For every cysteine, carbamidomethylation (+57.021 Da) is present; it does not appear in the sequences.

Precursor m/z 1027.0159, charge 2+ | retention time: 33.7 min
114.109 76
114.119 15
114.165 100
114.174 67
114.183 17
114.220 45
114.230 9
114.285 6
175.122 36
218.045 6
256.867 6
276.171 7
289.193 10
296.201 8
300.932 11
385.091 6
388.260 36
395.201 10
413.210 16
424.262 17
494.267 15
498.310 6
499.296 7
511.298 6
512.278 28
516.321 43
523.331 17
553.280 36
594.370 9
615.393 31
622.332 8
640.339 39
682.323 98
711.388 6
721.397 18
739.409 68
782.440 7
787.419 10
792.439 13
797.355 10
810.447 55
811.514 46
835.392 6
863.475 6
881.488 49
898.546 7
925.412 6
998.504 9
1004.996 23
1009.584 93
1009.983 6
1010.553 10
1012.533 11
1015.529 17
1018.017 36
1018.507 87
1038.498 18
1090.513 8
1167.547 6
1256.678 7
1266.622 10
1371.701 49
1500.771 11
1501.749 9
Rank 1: LTSSQNRVELQDENYTR (99%)
Modified residues: none | Molecular formula: C84H137N27O33 | Calculated mass: 2051.9872 Da | Precursor mass error: +14.6 ppm | Share of listed intensity explained: 29% | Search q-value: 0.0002 | Residues the ladder does not order: L1-R7, N14-Y15
Identified fragments: 175.12 -> y1 | 276.17 -> y2 | 553.28 -> y4 | 682.32 -> y5 | 797.36 -> y6 | 925.41 -> y7 | 1038.50 -> y8 | 1167.55 -> y9 | 1266.62 -> y10 | 787.42 -> b7 | 1015.53 -> b9 | 1256.68 -> b11 | 1371.70 -> b12 | 998.50 -> b9-NH3 | 1018.02 -> prec-H2O++ | 1018.51 -> prec-NH3++ | 498.31 -> internal-RVEL

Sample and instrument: Experimental condition: material: bacterial cells; medium: meat simulation medium; time: exponential growth phase. The peptides result from digestion with trypsin. Spectra were recorded on Q Exactive HF-X using HCD fragmentation.